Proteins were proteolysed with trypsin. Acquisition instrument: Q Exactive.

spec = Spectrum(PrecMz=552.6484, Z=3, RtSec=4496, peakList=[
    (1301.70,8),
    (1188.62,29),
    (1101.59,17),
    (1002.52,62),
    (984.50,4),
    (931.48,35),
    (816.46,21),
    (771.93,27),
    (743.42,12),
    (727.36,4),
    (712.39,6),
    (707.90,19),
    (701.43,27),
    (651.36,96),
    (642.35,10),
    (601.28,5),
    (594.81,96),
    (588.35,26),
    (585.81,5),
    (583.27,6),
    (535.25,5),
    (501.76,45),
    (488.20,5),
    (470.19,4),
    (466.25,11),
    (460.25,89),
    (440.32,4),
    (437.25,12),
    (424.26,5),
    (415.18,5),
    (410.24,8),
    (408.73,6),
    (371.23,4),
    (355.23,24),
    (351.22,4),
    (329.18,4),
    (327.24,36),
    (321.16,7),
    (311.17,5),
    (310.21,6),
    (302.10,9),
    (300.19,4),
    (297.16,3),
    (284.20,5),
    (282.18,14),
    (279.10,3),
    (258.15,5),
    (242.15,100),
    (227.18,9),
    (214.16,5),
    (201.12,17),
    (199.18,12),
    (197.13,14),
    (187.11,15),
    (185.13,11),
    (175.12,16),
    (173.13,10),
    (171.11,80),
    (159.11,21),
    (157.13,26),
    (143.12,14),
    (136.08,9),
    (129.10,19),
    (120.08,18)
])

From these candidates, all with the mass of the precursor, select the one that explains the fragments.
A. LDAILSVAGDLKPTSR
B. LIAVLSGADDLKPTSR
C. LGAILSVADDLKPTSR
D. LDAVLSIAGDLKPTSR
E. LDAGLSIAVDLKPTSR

LGAILSVADDLKPTSR, listed as C.

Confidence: 99%
Ions assigned: y(1) (175.12), y(4) (460.25), y(5) (588.35), y(6) (701.43), y(6) 2+ (351.22), y(7) (816.46), y(7) 2+ (408.73), y(8) (931.48), y(8) 2+ (466.25), y(9) (1002.52), y(9) 2+ (501.76), y(10) (1101.59), y(11) (1188.62), y(11) 2+ (594.81), y(12) (1301.70), y(12) 2+ (651.36), y(13) 2+ (707.90), y(14) 2+ (743.42), y(15) 2+ (771.93), b(2) (171.11), b(3) (242.15), b(4) (355.23), y(11)-H2O 2+ (585.81), y(12)-H2O 2+ (642.35), a(2) (143.12), a(3) (214.16), a(4) (327.24), int(AI-CO) (157.13), int(SV-CO) (159.11), int(LS-CO) (173.13), int(AI) (185.13), int(SV) (187.11), int(IL-CO) (199.18), int(LS) (201.12), int(IL) (227.18), int(SVA) (258.15), int(LSV-H2O) (282.18), int(LSV) (300.19), int(ADD) (302.10), int(LSVA) (371.23), int(ADDL) (415.18)